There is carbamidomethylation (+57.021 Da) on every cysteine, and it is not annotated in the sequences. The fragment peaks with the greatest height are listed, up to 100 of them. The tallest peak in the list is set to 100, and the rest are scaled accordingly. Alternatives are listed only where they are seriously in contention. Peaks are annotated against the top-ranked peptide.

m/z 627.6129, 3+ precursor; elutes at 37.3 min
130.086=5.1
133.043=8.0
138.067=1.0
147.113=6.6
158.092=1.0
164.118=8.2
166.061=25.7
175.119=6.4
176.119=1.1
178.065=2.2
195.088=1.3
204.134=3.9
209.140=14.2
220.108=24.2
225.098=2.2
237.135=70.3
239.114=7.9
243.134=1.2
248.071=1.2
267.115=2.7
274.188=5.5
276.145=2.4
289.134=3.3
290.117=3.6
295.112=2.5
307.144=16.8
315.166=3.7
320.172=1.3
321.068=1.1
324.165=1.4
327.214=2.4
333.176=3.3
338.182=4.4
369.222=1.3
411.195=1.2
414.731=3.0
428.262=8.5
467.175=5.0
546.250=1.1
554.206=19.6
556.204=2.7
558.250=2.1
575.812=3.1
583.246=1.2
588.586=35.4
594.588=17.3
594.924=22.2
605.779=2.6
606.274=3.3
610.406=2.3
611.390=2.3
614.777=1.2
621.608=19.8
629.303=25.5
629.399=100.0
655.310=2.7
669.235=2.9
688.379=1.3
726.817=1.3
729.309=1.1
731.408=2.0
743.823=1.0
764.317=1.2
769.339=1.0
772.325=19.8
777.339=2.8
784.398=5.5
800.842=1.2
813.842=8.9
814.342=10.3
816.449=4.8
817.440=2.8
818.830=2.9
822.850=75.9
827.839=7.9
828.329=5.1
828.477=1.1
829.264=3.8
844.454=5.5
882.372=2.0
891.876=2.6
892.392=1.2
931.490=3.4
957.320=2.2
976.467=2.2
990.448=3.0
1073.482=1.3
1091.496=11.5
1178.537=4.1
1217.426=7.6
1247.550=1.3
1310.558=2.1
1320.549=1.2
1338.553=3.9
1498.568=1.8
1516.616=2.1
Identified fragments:
147.113,y1 +K
307.144,y2 +C
467.175,y3 +C
554.206,y4 +S
669.235,y5 +D
829.264,y6 +C
957.320,y7 +Q
743.823,y11(2+)
772.325,y12(2+) +G
822.850,y13(2+) +T
594.588,y14(3+) +H
237.135,b2 +VH
338.182,b3 +T
130.086,y1-17
289.134,y2-18
290.117,y2-17
813.842,y13-18(2+)
814.342,y13-17(2+)
882.372,y14-18(2+)
320.172,b3-18
655.310,b11-18(2+)
209.140,a2
621.608,precursor-18(3+)
239.114,int(HT)
248.071,int(SC)
321.068,int(CC)
327.214,int(GLR)
428.262,int(TGLR)
133.043,imm C(cam)
594.924,y14(3+)+i
What it could be:
#1 VHTGLRPYQCDSCCK [99%]
Mods: only the fixed ones | Formula: C76H121N25O25S3 | Protein: Zinc finger and BTB domain-containing protein 7A (ZBTB7A, O95365) | Organism: Homo sapiens | Measured neutral mass: 1879.817 Da

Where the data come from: The sample comes from Homo sapiens. Conditions of this sample: material: peripheral blood mononuclear cell nuclear extract; treatment: none (nuclear proteome); extract: nuclear extract, FASP digest; method: label-free, SAX fractionation; fraction: SAX pH 11. Digestion was done with trypsin. Which fragmentation method? HCD.